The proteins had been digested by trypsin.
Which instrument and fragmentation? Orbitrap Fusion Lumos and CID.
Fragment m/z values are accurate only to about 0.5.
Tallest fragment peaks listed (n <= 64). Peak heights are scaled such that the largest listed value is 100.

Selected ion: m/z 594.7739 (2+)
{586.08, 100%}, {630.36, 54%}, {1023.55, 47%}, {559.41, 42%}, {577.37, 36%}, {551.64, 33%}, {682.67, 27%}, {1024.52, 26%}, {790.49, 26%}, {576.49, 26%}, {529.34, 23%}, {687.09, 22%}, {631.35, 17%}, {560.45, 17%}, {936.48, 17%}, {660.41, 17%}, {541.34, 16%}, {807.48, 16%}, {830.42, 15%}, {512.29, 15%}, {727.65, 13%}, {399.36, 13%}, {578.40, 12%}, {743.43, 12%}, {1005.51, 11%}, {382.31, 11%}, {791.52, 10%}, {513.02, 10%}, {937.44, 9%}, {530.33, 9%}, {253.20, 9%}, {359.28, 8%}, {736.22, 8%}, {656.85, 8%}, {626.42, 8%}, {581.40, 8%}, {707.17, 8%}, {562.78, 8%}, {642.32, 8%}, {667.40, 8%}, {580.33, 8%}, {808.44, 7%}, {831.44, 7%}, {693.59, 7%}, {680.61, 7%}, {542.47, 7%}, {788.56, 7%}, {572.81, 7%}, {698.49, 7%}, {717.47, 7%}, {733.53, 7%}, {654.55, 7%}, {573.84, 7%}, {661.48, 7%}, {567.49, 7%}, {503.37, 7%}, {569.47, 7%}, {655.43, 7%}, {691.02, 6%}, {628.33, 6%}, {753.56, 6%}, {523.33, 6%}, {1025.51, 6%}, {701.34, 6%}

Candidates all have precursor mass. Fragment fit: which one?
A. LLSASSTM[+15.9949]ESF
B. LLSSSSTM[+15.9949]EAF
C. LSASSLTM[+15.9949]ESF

Candidate C. Count the b and y ions that match: 10 for A, 4 for B and 12 for C.

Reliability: almost certain
Peak annotations: 253.20 [y2], 359.28 [b4], 382.31 [y3], 512.29 [y4-NH3], 529.34 [y4], 530.33 [y4 iso1], 541.34 [b6-H2O], 542.47 [b6-H2O iso1], 559.41 [b6], 560.45 [b6 iso1], 586.08 [parent-H2O²⁺], 630.36 [y5], 631.35 [y5 iso1], 660.41 [b7], 661.48 [b7 iso1], 743.43 [y6], 807.48 [b8], 808.44 [b8 iso1], 830.42 [y7], 831.44 [y7 iso1], 936.48 [b9], 937.44 [b9 iso1], 1005.51 [b10-H2O], 1023.55 [b10], 1024.52 [b10 iso1]